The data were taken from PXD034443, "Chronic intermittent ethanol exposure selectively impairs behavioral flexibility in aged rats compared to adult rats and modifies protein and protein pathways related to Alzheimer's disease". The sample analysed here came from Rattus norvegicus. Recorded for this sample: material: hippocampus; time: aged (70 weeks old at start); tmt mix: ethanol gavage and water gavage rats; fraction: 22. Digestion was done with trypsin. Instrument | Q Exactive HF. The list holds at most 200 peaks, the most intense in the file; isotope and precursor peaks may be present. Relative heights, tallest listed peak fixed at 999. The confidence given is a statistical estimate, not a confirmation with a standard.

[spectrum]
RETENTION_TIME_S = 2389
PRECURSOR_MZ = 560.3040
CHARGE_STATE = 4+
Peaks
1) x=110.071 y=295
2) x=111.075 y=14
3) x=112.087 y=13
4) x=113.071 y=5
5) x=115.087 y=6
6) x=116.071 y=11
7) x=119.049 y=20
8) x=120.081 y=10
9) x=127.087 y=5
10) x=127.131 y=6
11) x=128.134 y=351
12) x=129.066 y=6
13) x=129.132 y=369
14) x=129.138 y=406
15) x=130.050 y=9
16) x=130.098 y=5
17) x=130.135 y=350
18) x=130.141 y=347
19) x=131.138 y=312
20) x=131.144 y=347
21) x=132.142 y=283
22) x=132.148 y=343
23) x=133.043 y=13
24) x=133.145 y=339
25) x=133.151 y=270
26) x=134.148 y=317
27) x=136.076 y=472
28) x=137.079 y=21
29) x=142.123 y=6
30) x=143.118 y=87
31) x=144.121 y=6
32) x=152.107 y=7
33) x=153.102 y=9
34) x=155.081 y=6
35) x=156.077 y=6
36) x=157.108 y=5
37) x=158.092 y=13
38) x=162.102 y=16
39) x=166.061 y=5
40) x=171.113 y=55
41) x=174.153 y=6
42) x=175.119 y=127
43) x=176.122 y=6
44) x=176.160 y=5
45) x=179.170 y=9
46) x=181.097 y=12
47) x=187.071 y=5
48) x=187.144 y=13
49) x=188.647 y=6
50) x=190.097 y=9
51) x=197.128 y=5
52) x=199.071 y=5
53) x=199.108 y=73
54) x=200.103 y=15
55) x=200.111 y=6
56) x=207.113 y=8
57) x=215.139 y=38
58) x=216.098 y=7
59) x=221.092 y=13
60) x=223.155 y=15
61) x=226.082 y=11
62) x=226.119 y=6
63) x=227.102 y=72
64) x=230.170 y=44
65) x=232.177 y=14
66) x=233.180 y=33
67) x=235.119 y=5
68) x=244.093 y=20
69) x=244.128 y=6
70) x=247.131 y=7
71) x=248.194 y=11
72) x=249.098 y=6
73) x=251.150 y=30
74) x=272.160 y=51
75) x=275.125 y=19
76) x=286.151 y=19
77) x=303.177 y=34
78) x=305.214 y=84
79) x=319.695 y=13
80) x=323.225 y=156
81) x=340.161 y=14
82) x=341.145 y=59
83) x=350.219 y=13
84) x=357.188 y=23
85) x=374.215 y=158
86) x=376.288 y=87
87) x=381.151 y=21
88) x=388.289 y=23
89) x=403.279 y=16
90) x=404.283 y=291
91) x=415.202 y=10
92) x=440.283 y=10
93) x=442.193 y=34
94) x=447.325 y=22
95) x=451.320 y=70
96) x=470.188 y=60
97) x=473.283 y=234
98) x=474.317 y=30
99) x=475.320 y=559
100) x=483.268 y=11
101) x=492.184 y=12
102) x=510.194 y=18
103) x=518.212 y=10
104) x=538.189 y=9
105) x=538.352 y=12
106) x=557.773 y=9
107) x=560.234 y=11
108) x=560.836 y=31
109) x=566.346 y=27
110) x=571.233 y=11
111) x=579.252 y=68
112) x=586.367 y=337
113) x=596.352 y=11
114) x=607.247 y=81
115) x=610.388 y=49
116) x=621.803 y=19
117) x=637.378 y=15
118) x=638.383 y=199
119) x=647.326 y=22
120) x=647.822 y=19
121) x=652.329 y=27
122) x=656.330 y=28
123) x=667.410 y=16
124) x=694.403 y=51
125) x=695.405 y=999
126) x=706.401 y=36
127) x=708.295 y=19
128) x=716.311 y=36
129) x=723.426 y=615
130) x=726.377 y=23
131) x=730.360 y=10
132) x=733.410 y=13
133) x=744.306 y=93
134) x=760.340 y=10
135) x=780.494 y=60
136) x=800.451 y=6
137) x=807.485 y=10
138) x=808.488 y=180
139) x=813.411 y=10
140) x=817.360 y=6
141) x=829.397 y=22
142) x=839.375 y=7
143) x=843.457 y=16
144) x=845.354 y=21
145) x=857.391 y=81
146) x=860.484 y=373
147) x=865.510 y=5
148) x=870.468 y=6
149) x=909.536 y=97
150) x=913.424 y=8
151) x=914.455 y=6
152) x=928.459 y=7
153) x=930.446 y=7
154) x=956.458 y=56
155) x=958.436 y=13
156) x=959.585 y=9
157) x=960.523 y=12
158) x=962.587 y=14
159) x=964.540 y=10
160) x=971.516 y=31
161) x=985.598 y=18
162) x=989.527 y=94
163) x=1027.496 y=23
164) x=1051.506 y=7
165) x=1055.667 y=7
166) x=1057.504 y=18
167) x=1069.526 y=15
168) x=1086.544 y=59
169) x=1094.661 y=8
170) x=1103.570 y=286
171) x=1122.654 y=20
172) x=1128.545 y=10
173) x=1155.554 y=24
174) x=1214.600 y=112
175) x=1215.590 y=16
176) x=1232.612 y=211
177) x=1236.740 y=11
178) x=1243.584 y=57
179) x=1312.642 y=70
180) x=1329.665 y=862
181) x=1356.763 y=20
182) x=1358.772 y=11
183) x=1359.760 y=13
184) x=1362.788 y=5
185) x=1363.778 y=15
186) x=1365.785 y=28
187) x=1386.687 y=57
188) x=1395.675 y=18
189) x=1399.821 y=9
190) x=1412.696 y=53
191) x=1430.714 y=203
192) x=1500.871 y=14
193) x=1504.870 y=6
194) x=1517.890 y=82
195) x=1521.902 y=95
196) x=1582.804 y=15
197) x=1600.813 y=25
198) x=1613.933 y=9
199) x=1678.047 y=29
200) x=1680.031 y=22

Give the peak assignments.
175.119 y1 +R, 303.177 y2 +Q, 374.215 y3 +A, 473.283 y4 +V, 586.367 y5 +L, 723.426 y6 +H, 860.484 y7 +H, 989.527 y8 +E, 1103.570 y9 +N, 1232.612 y10 +E, 1329.665 y11 +P, 1430.714 y12 +T, 1600.813 y14 +GI, 404.283 b1 +(tmtpro)-V, 475.320 b2 +A, 638.383 b3 +Y, 695.405 b4 +G, 808.488 b5 +I, 909.536 b6 +T, 157.108 y1-H2O, 158.092 y1-NH3, 286.151 y2-NH3, 357.188 y3-NH3, 706.401 y6-NH3, 843.457 y7-NH3, 971.516 y8-H2O, 1086.544 y9-NH3, 1214.600 y10-H2O, 1312.642 y11-NH3, 656.330 y11-H2O(2+), 1412.696 y12-H2O, 1582.804 y14-H2O, 376.288 a1, 447.325 a2, 610.388 a3, 667.410 a4, 780.494 a5, 143.118 internal GI-CO, 171.113 internal GI, 181.097 internal TP-H2O, 187.144 internal IT-CO, 197.128 internal IT-H2O, 199.108 internal TP, 200.103 internal AQ, 215.139 internal IT, 216.098 internal EN-CO, 221.092 internal YG, 223.155 internal HL-CO, 226.082 internal EN-H2O, 227.102 internal PE, 244.093 internal EN, 247.131 internal HH-CO, 251.150 internal HL, 272.160 internal GIT, 275.125 internal HH, 341.145 internal PEN, 350.219 internal HLV, 381.151 internal NEH, 442.193 internal TPEN, 470.188 internal PENE, 510.194 internal ENEH, 518.212 internal NEHH, 607.247 internal PENEH, 744.306 internal PENEHH, 110.071 immonium H, 112.087 immonium R-NH3, 136.076 immonium Y, 305.214 intact tag, 127.131 tag reporter, 128.134 tag reporter, 129.132 tag reporter, 129.138 tag reporter, 130.135 tag reporter, 130.141 tag reporter, 131.138 tag reporter, 131.144 tag reporter, 132.142 tag reporter, 132.148 tag reporter, 133.145 tag reporter, 133.151 tag reporter, 134.148 tag reporter, 111.075 immonium H 13C, 137.079 immonium Y 13C, 144.121 internal GI-CO 13C, 176.122 y1 13C, 200.111 internal TP 13C

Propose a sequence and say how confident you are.
(tmtpro)-VAYGITPENEHHLVAQR (99%)